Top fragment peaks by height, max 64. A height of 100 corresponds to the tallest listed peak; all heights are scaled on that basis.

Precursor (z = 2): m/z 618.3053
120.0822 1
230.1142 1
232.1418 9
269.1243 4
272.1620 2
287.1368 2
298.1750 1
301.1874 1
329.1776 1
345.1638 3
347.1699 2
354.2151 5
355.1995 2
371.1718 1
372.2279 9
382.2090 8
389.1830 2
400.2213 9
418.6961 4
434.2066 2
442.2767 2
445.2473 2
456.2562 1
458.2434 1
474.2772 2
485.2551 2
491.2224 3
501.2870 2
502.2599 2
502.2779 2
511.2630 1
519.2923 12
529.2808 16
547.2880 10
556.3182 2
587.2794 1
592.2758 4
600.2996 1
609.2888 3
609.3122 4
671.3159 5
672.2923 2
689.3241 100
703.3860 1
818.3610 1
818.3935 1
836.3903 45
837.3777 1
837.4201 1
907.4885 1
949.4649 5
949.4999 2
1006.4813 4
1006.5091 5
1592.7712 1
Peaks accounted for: 232.1418 (y2); 347.1699 (y3); 434.2066 (y4); 491.2224 (y5); 592.2758 (y6); 689.3241 (y7); 345.1638 (y7^2); 836.3903 (y8); 418.6961 (y8^2); 949.4649 (y9); 1006.5091 (y10); 230.1142 (b3); 287.1368 (b4); 400.2213 (b5); 547.2880 (b6); 671.3159 (y7-H2O); 672.2923 (y7-NH3); 818.3935 (y8-H2O); 269.1243 (b4-H2O); 382.2090 (b5-H2O); 529.2808 (b6-H2O); 372.2279 (a5); 519.2923 (a6); 609.2888 (p-H2O^2); 272.1620 (TGL internal); 120.0822 (imm F)
Ranking: {"AGTGLFPTGSDGR": "near certain"}
Mass error: +1.5 ppm
Explained intensity: 84%
Observed mass: 1234.596 Da
Residues the ladder does not order: A1-T3, G12-R13

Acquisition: The proteins were cleaved with trypsin. Acquired on Q Exactive HF.